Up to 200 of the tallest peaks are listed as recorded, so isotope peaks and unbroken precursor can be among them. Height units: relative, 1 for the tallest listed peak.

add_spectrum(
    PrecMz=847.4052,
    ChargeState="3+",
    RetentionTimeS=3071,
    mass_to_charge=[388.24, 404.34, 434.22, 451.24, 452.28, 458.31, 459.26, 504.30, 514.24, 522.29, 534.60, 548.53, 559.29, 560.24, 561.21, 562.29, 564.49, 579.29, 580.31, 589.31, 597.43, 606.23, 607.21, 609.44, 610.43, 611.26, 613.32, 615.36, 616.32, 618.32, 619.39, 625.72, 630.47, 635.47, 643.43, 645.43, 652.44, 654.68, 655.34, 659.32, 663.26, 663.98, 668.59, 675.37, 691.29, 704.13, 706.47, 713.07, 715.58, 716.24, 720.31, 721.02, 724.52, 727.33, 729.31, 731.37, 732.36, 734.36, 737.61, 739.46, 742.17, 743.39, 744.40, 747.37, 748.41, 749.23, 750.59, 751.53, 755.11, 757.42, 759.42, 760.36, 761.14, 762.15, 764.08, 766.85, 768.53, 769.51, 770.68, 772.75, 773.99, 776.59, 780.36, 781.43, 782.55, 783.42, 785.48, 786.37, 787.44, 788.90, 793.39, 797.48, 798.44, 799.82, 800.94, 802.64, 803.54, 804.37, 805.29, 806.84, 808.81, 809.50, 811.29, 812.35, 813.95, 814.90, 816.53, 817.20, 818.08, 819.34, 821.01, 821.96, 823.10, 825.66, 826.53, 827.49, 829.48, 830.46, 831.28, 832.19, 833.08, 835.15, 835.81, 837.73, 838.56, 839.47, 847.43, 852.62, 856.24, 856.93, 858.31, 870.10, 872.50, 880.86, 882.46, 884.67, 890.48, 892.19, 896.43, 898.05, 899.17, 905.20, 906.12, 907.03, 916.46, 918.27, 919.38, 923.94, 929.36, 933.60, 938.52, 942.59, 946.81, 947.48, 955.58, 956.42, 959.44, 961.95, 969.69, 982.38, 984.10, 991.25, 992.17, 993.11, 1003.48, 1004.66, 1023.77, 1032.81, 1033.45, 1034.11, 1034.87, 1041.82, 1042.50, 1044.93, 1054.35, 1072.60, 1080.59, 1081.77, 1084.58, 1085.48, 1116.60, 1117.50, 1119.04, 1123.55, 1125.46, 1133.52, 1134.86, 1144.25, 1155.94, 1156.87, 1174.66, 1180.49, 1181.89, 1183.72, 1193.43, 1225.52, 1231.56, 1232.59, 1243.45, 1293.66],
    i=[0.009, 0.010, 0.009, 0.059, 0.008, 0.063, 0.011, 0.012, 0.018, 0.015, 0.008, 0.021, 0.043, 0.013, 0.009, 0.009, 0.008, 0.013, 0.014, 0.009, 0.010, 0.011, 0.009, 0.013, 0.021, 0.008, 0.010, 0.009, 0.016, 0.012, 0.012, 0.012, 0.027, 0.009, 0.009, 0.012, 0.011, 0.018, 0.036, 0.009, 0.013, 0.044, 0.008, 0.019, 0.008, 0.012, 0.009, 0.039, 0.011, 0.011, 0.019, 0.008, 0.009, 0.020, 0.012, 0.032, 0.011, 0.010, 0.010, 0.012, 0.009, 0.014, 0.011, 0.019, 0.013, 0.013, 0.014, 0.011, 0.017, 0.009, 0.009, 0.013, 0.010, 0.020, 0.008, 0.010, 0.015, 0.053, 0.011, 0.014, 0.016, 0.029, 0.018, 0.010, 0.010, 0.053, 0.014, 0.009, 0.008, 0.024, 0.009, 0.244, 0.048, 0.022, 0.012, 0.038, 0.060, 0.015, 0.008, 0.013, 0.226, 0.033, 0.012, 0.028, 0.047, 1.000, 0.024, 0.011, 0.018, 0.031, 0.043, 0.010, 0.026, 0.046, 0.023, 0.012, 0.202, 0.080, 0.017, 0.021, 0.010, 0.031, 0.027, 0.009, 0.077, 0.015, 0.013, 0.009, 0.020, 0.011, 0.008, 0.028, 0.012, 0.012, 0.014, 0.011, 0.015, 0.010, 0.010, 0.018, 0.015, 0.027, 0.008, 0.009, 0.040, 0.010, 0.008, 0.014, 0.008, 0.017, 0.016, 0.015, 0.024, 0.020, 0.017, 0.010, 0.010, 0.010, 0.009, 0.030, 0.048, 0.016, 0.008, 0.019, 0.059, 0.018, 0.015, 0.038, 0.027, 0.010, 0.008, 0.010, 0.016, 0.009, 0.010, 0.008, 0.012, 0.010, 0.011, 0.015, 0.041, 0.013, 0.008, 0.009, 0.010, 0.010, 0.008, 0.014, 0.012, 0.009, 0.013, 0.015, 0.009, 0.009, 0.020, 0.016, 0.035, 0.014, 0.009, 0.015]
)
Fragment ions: 458.31 is y4; 559.29 is y5 +T; 630.47 is y6 +A; 731.37 is y7 +T; 916.46 is y9 +NA; 1003.48 is y10 +S; 1116.60 is y11 +L; 1231.56 is y12 +D; 769.51 is b11^2+; 663.98 is b10-H3PO4^2+; 821.01 is b13-H3PO4^2+; 814.90 is precursor-H3PO4^3+; 459.26 is y4 isotope; 560.24 is y5 isotope; 732.36 is y7 isotope; 1004.66 is y10 isotope; 1117.50 is y11 isotope; 1232.59 is y12 isotope
First choice: [TMTpro]-EAGLSQS[Phospho]HDDLSNATATPSVR [high]
Chemical formula: C95[13C]7H168N29[15N]2O42P | Calculated monoisotopic mass: 2539.1876 Da | Error: +2.4 ppm | Intensity explained: 30% | From protein: Phospholipid transfer protein C2CD2L (C2CD2L, O14523) | Residues: 656-676 | Organism: Homo sapiens

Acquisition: Organism of origin: Homo sapiens. Sample conditions: strain: neuroblastoma cell line expressing inducible ALK-BirA*; material: cells; extract: streptavidin pull-down of biotinylated proteins. Proteins were digested with trypsin. Setup: Orbitrap Fusion Lumos, CID. Fragment m/z values are accurate only to about 0.5.